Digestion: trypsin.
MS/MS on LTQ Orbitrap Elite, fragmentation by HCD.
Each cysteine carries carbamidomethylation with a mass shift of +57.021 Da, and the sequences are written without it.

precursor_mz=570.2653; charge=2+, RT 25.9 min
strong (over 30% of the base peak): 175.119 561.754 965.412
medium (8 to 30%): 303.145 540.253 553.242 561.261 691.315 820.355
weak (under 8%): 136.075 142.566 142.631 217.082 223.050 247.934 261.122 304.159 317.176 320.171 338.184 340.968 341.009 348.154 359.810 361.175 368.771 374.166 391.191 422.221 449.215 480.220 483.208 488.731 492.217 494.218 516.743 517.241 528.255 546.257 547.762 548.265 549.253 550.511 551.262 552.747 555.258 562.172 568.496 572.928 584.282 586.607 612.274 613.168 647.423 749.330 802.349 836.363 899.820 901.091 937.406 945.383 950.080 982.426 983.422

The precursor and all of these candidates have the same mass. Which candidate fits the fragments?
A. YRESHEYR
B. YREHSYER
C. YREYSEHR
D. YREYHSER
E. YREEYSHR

The answer is YREYHSER, option D. How many b and y ions match? 10 for A, 10 for B, 10 for C, 14 for D and 8 for E.

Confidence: 0.99
Fragment annotation: 136.075 immonium Y, 175.119 y1, 217.082 internal-SE, 303.145 b2-NH3, 304.159 y2, 320.171 b2, 374.166 y3-NH3, 391.191 y3, 449.215 b3, 480.220 y7-NH3++, 483.208 b7++, 488.731 y7++, 528.255 y4, 561.261 precursor-H2O++, 561.754 precursor-NH3++, 584.282 a4, 612.274 b4, 691.315 y5, 749.330 b5, 802.349 y6-H2O, 820.355 y6, 836.363 b6, 965.412 b7